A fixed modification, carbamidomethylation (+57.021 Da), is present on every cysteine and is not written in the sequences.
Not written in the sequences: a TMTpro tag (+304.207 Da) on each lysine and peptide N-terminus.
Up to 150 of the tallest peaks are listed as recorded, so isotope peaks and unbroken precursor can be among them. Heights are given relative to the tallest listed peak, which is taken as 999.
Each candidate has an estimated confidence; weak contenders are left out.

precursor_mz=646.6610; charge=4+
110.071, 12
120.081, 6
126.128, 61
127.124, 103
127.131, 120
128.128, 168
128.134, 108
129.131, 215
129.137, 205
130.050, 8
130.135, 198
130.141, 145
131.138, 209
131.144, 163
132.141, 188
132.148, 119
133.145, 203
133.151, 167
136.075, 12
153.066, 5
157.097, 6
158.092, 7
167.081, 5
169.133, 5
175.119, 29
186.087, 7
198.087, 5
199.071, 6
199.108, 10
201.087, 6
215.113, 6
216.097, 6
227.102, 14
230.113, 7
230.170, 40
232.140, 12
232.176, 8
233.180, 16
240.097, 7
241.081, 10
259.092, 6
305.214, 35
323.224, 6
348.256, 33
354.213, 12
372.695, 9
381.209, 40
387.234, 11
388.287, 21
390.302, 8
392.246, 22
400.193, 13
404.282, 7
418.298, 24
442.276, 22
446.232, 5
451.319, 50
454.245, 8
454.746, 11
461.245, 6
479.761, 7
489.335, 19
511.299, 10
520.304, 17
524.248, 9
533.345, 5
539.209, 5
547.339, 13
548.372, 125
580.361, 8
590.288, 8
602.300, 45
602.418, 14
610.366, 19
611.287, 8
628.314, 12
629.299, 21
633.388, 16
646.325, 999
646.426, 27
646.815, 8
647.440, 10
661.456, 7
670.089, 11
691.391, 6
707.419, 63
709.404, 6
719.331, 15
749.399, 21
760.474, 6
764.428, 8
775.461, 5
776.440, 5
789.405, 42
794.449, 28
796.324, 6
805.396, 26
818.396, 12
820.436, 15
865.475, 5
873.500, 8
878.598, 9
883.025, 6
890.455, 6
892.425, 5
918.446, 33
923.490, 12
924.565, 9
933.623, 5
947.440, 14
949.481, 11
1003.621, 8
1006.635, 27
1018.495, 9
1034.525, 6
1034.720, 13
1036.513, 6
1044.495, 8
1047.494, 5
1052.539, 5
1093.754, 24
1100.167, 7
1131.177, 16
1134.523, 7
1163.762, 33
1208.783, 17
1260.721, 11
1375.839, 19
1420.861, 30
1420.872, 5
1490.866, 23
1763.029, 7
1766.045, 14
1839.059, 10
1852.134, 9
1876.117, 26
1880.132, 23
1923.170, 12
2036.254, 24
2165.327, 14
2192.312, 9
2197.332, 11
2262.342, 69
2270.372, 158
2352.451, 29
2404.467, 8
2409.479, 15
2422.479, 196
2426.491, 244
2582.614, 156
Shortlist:
1. LAIKEPDDKIPK - confident
Mods: only the fixed ones; Formula: C94[13C]28H207N19[15N]8O31; Theoretical neutral mass: 2582.6154 Da; Precursor mass error: -0.2 ppm; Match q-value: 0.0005; Taxon: Rattus norvegicus; Observed mass: 2582.615 Da; Residues the ladder does not order: P6-D7
Labelled peaks:
m/z 126.128: reporter ion
m/z 127.124: reporter ion
m/z 127.131: reporter ion
m/z 128.128: reporter ion
m/z 128.134: reporter ion
m/z 129.131: reporter ion
m/z 129.137: reporter ion
m/z 130.135: reporter ion
m/z 130.141: reporter ion
m/z 131.138: reporter ion
m/z 131.144: reporter ion
m/z 132.141: reporter ion
m/z 132.148: reporter ion
m/z 133.145: reporter ion
m/z 133.151: reporter ion
m/z 305.214: cleaved tag
m/z 390.302: a_1
m/z 418.298: b_1
m/z 451.319: y_1
m/z 489.335: b_2
m/z 548.372: y_2
m/z 602.418: b_3
m/z 661.456: y_3
m/z 775.461: y_8^2+
m/z 1034.720: b_4
m/z 1093.754: y_4
m/z 1163.762: b_5
m/z 1208.783: y_5
m/z 1375.839: b_7
m/z 1420.861: y_7
m/z 1490.866: b_8
m/z 1923.170: b_9
m/z 2036.254: b_10

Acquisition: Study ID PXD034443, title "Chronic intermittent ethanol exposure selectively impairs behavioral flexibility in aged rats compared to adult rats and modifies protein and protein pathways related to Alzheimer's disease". The material is from Rattus norvegicus. Sample conditions: material: hippocampus; time: aged (70 weeks old at start); extract: phosphopeptide enrichment; tmt mix: ethanol gavage and water gavage rats; fraction: 11. Proteins were proteolysed with trypsin. The instrument in this experiment was Q Exactive HF.